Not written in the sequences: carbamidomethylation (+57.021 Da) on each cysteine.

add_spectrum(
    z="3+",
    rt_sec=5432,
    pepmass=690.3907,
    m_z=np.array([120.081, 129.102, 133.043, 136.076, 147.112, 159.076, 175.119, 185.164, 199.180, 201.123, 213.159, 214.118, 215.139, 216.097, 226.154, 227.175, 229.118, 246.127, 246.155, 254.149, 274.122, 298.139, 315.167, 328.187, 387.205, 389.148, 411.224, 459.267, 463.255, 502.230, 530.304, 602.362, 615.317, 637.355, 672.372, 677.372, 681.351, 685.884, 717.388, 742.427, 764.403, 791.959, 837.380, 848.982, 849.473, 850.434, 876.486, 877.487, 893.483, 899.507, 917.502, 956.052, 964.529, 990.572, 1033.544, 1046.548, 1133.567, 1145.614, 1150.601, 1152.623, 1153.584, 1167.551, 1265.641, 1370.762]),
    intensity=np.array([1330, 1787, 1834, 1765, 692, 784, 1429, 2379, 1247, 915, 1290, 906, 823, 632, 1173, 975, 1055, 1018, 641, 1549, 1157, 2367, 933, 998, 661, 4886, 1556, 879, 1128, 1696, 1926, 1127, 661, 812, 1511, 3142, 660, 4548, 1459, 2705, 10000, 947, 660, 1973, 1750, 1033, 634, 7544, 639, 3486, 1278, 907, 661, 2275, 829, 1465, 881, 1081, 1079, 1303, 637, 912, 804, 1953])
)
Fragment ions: b2 (159.076), y1 (175.119), b3-H2O (254.149), internal-TNV (315.167), y5 (602.362), y11(2+) (637.355), y12-NH3(2+) (677.372), y12(2+) (685.884), y6 (717.388), y13(2+) (742.427), y14(2+) (791.959), y15(2+) (848.982), y16(2+) (899.507), y8 (917.502), y17(2+) (956.052), y9 (1046.548), y10 (1145.614), y12 (1370.762)
Top hit: GTLTNVLPKVESLDQSVLR (99%)
Formula: C90H157N25O30; Theoretical neutral mass: 2068.1528 Da; Precursor error: -1.2 ppm; Bonds covered: 13 of 18; Precursor neutral mass: 2068.150 Da
Probably co-isolated: LDCLLSFANVAR, 2+, precursor 689.86. Ions: b2 (229.118), y2 (246.155), b3 (389.148), y4 (459.267), b4 (502.230), y5 (530.304), b5 (615.317), y7 (764.403), y8 (877.487), y9 (990.572), b10 (1133.567), y10 (1150.601)

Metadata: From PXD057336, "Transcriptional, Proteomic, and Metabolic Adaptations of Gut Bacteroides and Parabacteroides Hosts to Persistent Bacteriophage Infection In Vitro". Proteolytic enzyme: trypsin. Precursors were fragmented using HCD; instrument: Orbitrap Exploris 480.